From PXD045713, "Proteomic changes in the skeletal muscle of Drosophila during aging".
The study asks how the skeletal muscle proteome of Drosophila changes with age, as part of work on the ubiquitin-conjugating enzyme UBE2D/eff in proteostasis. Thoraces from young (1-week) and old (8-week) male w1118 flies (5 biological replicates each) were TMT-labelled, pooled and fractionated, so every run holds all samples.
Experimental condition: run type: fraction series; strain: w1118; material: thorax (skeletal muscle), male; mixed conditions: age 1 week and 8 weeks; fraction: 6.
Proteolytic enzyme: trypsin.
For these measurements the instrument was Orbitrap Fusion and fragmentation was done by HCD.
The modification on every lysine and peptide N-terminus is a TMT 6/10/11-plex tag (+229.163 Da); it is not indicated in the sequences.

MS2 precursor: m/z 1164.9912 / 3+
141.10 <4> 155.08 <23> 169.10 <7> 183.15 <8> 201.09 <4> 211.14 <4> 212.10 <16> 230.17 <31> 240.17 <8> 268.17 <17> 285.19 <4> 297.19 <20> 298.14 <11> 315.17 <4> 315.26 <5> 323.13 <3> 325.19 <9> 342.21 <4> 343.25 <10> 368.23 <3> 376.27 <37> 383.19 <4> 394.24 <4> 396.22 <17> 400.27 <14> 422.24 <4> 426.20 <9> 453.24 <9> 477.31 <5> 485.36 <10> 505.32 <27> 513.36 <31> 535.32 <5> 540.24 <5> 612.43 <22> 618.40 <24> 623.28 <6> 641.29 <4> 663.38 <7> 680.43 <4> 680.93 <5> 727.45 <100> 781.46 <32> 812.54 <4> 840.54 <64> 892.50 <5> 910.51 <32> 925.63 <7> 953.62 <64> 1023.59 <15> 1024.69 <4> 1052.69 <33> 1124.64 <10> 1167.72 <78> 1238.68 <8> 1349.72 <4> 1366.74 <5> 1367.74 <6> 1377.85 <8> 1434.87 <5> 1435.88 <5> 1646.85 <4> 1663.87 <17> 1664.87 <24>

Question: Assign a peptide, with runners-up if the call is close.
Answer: LGIVDLLVDPLGPGLQPAEQNTIEYLEK
Assignment confidence: 99%

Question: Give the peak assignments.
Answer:
| m/z | ion |
|---|---|
| 141.10 | int PA-CO |
| 155.08 | int GP |
| 169.10 | int PA |
| 183.15 | int PL-CO |
| 201.09 | int AE |
| 211.14 | int PL |
| 212.10 | int GPG |
| 230.17 | whole tag |
| 268.17 | int PLG |
| 298.14 | int PAE |
| 315.26 | a1 |
| 325.19 | int LGPG |
| 343.25 | b1 |
| 376.27 | y1 |
| 383.19 | int DPLG |
| 396.22 | int PGLQ |
| 400.27 | b2 |
| 422.24 | int PLGPG |
| 426.20 | int QPAE |
| 485.36 | a3 |
| 505.32 | y2 |
| 513.36 | b3 |
| 535.32 | int PLGPGL |
| 540.24 | int PAEQN |
| 612.43 | b4 |
| 618.40 | y3 |
| 641.29 | int PAEQNT |
| 727.45 | b5 |
| 781.46 | y4 |
| 812.54 | a6 |
| 840.54 | b6 |
| 892.50 | y5-H2O |
| 910.51 | y5 |
| 925.63 | a7 |
| 953.62 | b7 |
| 1023.59 | y6 |
| 1024.69 | a8 |
| 1052.69 | b8 |
| 1124.64 | y7 |
| 1167.72 | b9 |
| 1238.68 | y8 |
| 1349.72 | y9-NH3 |
| 1366.74 | y9 |
| 1367.74 | y9 13C |
| 1377.85 | b11 |
| 1434.87 | b12 |
| 1435.88 | b12 13C |
| 1646.85 | y12-NH3 |
| 1663.87 | y12 |
| 1664.87 | y12 13C |